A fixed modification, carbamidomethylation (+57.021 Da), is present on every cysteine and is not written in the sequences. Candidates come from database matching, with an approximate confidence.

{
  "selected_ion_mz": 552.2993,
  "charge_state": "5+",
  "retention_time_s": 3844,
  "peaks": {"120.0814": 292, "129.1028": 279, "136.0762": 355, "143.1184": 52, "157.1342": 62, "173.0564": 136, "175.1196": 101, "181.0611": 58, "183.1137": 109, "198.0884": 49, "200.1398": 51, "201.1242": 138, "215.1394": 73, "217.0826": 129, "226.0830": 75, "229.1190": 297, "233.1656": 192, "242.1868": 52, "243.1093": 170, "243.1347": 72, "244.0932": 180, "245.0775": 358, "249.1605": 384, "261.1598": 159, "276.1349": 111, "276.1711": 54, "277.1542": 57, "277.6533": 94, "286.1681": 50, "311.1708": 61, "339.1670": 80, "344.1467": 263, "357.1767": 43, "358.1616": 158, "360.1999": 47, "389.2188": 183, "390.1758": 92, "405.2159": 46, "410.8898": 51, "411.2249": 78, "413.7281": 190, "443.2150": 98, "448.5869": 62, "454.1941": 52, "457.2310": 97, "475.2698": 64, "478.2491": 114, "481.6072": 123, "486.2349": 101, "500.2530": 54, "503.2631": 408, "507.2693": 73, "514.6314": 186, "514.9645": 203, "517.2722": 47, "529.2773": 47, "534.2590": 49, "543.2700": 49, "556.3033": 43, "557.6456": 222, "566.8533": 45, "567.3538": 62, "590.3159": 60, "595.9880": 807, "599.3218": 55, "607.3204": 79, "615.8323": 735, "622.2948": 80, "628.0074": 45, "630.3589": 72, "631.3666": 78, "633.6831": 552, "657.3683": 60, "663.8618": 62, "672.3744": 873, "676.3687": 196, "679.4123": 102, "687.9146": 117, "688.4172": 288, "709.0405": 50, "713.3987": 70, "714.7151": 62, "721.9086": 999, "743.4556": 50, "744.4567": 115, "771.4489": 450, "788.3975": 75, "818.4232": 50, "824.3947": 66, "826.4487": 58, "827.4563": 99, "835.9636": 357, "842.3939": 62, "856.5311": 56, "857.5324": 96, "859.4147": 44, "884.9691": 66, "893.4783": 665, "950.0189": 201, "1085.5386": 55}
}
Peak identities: 120.0814 imm F; 173.0564 int(DG); 175.1196 y1+; 201.1242 int(LD-CO); 217.0826 int(DE-CO); 229.1190 int(LD); 233.1656 a2+; 242.1868 int(LK); 243.1093 int(QN); 244.0932 int(DGA); 245.0775 int(DE); 261.1598 b2+; 276.1349 int(FQ); 276.1711 int(KF); 344.1467 int(DEV); 357.1767 int(LDGA); 358.1616 int(LDE); 389.2188 b3+; 390.1758 int(FQN); 405.2159 y7-NH3++; 410.8898 y10+++; 411.2249 y10+++ iso1; 413.7281 y7++; 443.2150 int(DEVV); 448.5869 y11+++; 457.2310 int(LDEV); 475.2698 a4+; 478.2491 y8++; 481.6072 y12+++; 486.2349 b4-NH3+; 503.2631 b4+; 514.6314 y13+++; 514.9645 y13+++ iso1; 543.2700 y9-NH3++; 557.6456 y14+++; 595.9880 y15+++; 599.3218 b5-NH3+; 607.3204 y10-NH3++; 615.8323 y10++; 633.6831 y16+++; 657.3683 y17+++; 663.8618 y11-NH3++; 672.3744 y11++; 676.3687 y18+++; 713.3987 y12-NH3++; 714.7151 y19+++; 721.9086 y12++; 771.4489 y13++; 788.3975 b7+; 826.4487 y7+; 827.4563 y14-NH3++; 835.9636 y14++; 884.9691 y15-NH3++; 893.4783 y15++; 950.0189 y16++; 1085.5386 y9-NH3+
Putative peptide: IFQNLDGALDEVVLKFEMGHVRAR (0.99)
Elemental formula: C123H197N35O35S
Calculated mass: 2756.4432 Da
Precursor error: +6.1 ppm
Intensity explained: 75%
Species: Homo sapiens
Residues whose order the peaks leave open: I1-F2, K15-F16, M18-A23

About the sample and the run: Organism: Homo sapiens. The digest was prepared with trypsin. Precursors were fragmented using HCD.